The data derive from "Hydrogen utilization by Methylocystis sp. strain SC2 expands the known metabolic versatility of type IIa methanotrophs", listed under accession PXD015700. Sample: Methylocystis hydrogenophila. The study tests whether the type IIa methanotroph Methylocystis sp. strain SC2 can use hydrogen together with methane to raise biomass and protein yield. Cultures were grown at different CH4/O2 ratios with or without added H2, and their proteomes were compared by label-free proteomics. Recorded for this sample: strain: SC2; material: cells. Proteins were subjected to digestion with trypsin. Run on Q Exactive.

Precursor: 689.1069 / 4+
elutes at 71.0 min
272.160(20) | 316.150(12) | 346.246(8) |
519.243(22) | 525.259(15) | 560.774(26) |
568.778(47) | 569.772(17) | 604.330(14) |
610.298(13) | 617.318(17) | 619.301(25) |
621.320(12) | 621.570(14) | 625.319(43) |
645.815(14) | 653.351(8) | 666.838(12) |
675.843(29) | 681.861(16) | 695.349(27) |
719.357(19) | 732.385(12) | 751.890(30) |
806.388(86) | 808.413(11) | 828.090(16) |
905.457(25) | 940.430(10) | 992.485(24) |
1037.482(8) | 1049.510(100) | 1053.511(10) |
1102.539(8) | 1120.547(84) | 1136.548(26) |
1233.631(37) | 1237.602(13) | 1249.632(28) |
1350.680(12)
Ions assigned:
| m/z | ion |
|---|---|
| 346.25 | y3 |
| 604.33 | y5 |
| 719.36 | y6 |
| 806.39 | y7 |
| 905.46 | y8 |
| 992.49 | y9 |
| 1049.51 | y10 |
| 525.26 | y10++ |
| 1120.55 | y11 |
| 560.77 | y11++ |
| 1233.63 | y12 |
| 617.32 | y12++ |
| 828.09 | y23+++ |
| 621.32 | y23++++ |
| 272.16 | b3 |
| 1102.54 | y11-H2O |
| 645.82 | b12-H2O++ |
| 695.35 | b13-H2O++ |
| 751.89 | b14-H2O++ |
| 653.35 | internal PVNWR |
| 621.57 | y23++++ iso1 |
Candidate: VATPVNWRPGDDVIIAGSVSDEEAKK
ID confidence: fairly high, 90%
Other possibilities: n/a
Modifications: none
Matched intensity: 62%
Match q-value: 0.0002
Stretches of unproven order: V1-T3, P4-I14, A24-K26